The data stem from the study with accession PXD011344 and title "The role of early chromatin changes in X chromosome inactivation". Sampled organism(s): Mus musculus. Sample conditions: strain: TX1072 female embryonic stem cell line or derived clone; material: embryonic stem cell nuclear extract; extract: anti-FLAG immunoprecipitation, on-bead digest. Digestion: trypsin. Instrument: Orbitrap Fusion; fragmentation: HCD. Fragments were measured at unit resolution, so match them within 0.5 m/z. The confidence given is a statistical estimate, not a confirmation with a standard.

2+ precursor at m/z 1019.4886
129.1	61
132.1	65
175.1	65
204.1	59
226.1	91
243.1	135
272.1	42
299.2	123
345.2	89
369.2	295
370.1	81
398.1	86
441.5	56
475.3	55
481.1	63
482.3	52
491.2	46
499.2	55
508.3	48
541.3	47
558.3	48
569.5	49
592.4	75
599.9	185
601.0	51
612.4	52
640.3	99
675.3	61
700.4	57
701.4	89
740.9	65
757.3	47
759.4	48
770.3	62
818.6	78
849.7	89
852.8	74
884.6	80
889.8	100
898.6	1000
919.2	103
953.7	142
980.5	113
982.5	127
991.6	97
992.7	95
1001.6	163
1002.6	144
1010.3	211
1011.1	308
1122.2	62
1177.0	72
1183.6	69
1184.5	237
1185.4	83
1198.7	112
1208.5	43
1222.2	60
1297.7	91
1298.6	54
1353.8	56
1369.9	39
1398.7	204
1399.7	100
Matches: {"NQPSNVTLSSGFMAERDGK": "99%"}
Calculated mass: 2036.9586 Da
Matched intensity: 38%
Organism: Mus musculus
Measured neutral mass: 2036.963 Da
Annotated peaks: y1-H2O at 129.1 | y2 at 204.1 | b2-NH3 at 226.1 | b2 at 243.1 | y4 at 475.3 | b5 at 541.3 | a6 at 612.4 | b6 at 640.3 | y6 at 675.3 | y17^2+ at 898.6 | y18-H2O^2+ or y8 at 953.7 | y11 at 1184.5 | y11 isotope at 1185.4 | y12 at 1297.7 | y12 isotope at 1298.6 | y13 at 1398.7 | y13 isotope at 1399.7